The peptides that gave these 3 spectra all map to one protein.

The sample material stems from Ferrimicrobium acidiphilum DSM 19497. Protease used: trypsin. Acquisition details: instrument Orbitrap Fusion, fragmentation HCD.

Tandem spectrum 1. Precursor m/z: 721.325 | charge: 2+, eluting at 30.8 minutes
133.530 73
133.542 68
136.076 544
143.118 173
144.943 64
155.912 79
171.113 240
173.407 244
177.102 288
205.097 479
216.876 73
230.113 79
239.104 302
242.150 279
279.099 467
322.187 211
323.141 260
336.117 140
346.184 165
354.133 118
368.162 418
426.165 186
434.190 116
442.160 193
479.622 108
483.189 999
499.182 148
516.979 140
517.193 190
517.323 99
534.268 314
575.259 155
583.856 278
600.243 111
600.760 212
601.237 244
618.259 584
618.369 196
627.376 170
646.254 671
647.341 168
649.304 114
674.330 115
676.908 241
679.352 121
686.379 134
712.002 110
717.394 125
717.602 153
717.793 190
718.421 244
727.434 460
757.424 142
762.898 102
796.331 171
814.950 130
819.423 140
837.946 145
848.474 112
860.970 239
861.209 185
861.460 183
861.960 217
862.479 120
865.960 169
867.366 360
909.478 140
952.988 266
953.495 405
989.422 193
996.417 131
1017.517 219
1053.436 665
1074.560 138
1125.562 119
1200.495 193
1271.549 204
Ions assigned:
m/z 322.187: y2
m/z 534.268: y4
m/z 649.304: y5
m/z 796.331: y6
m/z 867.366: y7
m/z 434.190: y7 2+
m/z 996.417: y8
m/z 1053.436: y9
m/z 1200.495: y10
m/z 600.760: y10 2+
m/z 1271.549: y11
m/z 171.113: b2
m/z 242.150: b3
m/z 143.118: a2
Interpretation: AVAFGEAM(ox)DPDFR
Confidence: firm

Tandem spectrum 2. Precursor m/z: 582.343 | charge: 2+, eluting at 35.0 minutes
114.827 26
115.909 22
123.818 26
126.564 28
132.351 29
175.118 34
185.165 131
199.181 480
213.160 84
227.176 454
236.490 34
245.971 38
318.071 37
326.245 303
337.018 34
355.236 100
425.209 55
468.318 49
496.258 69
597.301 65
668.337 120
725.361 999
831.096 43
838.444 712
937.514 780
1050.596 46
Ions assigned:
m/z 175.118: y1
m/z 597.301: y5
m/z 668.337: y6
m/z 725.361: y7
m/z 838.444: y8
m/z 937.514: y9
m/z 1050.596: y10
m/z 227.176: b2
m/z 326.245: b3
m/z 199.181: a2
m/z 185.165: IV-CO internal
m/z 213.160: IV internal
Interpretation: LIVIGATAYSR
Confidence: firm

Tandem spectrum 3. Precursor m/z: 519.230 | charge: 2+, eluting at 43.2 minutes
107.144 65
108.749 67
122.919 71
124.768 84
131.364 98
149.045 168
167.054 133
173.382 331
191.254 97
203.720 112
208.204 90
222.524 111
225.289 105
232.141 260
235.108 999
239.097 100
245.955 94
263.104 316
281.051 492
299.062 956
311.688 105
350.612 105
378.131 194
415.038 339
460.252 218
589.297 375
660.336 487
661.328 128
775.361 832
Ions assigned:
m/z 232.141: y2
m/z 460.252: y4
m/z 589.297: y5
m/z 660.336: y6
m/z 775.361: y7
m/z 263.104: b2
m/z 378.131: b3
m/z 235.108: a2
Interpretation: DFDAELDGR
Confidence: firm

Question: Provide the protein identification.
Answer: Serine hydroxymethyltransferase (glyA, A0A0D8FYN4).

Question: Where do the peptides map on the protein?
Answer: LIVIGATAYSR (172-182), AVAFGEAMDPDFR (279-291), DFDAELDGR (331-339).

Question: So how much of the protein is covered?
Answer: 8% of the sequence (33 out of 426 residues).